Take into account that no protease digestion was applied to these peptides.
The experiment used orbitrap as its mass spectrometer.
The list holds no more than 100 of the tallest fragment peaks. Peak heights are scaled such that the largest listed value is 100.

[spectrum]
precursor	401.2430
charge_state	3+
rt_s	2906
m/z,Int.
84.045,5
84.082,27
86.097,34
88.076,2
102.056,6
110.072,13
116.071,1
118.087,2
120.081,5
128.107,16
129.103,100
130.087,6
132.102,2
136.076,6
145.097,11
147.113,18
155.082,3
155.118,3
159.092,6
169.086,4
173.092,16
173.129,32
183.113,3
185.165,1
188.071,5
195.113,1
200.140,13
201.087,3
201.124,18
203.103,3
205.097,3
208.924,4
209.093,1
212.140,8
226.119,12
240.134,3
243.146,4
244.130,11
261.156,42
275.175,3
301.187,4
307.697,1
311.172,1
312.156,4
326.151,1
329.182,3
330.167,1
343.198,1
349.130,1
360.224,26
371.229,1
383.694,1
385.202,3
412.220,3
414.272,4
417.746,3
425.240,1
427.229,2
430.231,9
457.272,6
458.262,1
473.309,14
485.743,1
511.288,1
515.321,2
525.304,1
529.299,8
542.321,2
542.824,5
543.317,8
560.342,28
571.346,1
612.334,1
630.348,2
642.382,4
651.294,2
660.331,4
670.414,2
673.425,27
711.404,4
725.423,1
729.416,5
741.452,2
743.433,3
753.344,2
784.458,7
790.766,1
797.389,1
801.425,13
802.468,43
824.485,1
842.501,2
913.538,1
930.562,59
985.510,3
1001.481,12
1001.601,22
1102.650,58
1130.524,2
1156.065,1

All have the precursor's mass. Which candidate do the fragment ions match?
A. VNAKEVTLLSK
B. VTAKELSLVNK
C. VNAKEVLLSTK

Candidate B: VTAKELSLVNK. Matched fragment ions of the b and y series: 2 for A, 15 for B and 2 for C.

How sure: 99%
Assigned peaks: 147.113 y1, 261.156 y2, 360.224 y3, 473.309 y4, 560.342 y5, 673.425 y6, 802.468 y7, 930.562 y8, 1001.601 y9, 1102.650 y10, 201.124 b2, 529.299 b5, 642.382 b6, 729.416 b7, 842.501 b8, 129.103 y1-H2O, 130.087 y1-NH3, 243.146 y2-H2O, 244.130 y2-NH3, 343.198 y3-NH3, 543.317 y5-NH3, 784.458 y7-H2O, 913.538 y8-NH3, 457.272 y8-NH3 2+, 542.824 y10-H2O 2+, 183.113 b2-H2O, 511.288 b5-H2O, 711.404 b7-H2O, 824.485 b8-H2O, 173.129 a2, 145.097 int. TA-CO, 155.082 int. TA-H2O, 173.092 int. TA, 200.140 int. AK, 301.187 int. TAK, 311.172 int. AKE-H2O, 312.156 int. ELS-H2O, 329.182 int. AKE, 330.167 int. ELS, 371.229 int. KEL, 430.231 int. TAKE, 458.262 int. KELS, 84.045 E-H2O immonium, 84.082 K-NH3 immonium, 86.097 L/I immonium, 102.056 E immonium